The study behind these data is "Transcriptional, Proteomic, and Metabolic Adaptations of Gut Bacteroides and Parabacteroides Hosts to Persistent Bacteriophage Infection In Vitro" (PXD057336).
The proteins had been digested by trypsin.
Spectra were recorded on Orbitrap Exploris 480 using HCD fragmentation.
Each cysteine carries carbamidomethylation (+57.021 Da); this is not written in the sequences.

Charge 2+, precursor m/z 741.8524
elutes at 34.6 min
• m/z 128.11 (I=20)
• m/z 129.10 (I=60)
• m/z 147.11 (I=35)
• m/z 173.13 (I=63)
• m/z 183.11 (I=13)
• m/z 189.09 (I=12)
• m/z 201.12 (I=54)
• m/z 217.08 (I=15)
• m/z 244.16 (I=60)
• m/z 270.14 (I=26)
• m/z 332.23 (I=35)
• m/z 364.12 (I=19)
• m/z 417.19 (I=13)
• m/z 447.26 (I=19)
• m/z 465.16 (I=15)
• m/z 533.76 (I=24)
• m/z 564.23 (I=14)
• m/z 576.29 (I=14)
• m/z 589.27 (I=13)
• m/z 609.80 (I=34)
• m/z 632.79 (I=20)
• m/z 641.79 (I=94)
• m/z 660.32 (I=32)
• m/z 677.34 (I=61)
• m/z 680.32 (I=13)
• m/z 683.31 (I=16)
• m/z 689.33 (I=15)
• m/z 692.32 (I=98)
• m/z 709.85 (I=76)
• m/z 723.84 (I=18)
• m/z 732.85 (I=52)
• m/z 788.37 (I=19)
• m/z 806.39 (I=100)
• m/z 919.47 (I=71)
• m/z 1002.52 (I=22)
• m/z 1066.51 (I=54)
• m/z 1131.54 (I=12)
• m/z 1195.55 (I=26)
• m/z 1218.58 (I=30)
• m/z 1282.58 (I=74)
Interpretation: VTSEM[Oxidation]IETEDGKK
Conf.: high, 99%
Close rivals: none in contention
PTMs: oxidation on M5 | Formula: C60H103N15O26S | Monoisotopic mass: 1481.6919 Da | Bond coverage: 11 of 12 | Observed mass: 1481.690 Da | Order not shown by the fragments: G11-K12
Interpreted peaks:
m/z 129.10: y1-H2O
m/z 147.11: y1
m/z 173.13: a2
m/z 183.11: b2-H2O
m/z 189.09: internal TS
m/z 201.12: b2
m/z 217.08: internal SE
m/z 270.14: b3-H2O
m/z 332.23: y3
m/z 364.12: internal SEM[Oxidation]
m/z 417.19: b4
m/z 447.26: y4
m/z 465.16: internal TSEM[Oxidation]
m/z 533.76: y9 2+
m/z 564.23: b5
m/z 576.29: y5
m/z 589.27: y10-H2O 2+
m/z 609.80: y11-CH4SO 2+
m/z 632.79: y11-H2O 2+
m/z 641.79: y11 2+
m/z 660.32: y6-NH3
m/z 677.34: y6
m/z 683.31: y12-H2O 2+
m/z 692.32: y12 2+
m/z 709.85: precursor-CH4SO 2+
m/z 732.85: precursor-H2O 2+
m/z 788.37: y7-H2O
m/z 806.39: y7
m/z 919.47: y8
m/z 1066.51: y9
m/z 1131.54: y10-CH4SO
m/z 1195.55: y10
m/z 1218.58: y11-CH4SO
m/z 1282.58: y11